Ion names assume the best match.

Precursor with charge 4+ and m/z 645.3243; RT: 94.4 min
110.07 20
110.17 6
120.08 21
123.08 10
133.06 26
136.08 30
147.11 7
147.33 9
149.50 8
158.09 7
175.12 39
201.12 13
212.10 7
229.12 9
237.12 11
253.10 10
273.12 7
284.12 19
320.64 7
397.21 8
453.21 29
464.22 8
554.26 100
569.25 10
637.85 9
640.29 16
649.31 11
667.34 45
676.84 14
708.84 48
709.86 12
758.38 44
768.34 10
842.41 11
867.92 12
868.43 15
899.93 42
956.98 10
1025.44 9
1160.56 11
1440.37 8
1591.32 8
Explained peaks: 175.12 = y1 +R | 453.21 = y3 +YD | 554.26 = y4 +T | 667.34 = y5 +L | 569.25 = b4 | 640.29 = b5 +A | 320.64 = b5(2+) | 708.84 = b12(2+) | 758.38 = b13(2+) +V | 842.41 = b15(2+) +PA | 899.93 = b16(2+) +D | 158.09 = y1-NH3 | 273.12 = y2-NH3 | 201.12 = internal DL-CO | 229.12 = internal DL | 253.10 = internal HD | 284.12 = internal PAD | 110.07 = immonium H | 136.08 = immonium Y
Suggested sequence: (cam)-M(ox)LNHAPSVQIHDVPADLLTYDR
Certainty: long shot, 25%
Other candidates: M(ox)LNH(cam)APSVQIHDVPADLLTYDR [long shot, 10%]
The fragments leave the site open.
Measured neutral mass: 2577.268 Da

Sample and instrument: Organism(s): Mus musculus. Conditions of this sample: strain: Flp-In T-REx 293; material: cells; genotype: TBLR1 knockout; treatment: bait: wild-type TBLR1-mCherry. Cleavage enzyme: trypsin. The spectra were recorded with HCD fragmentation.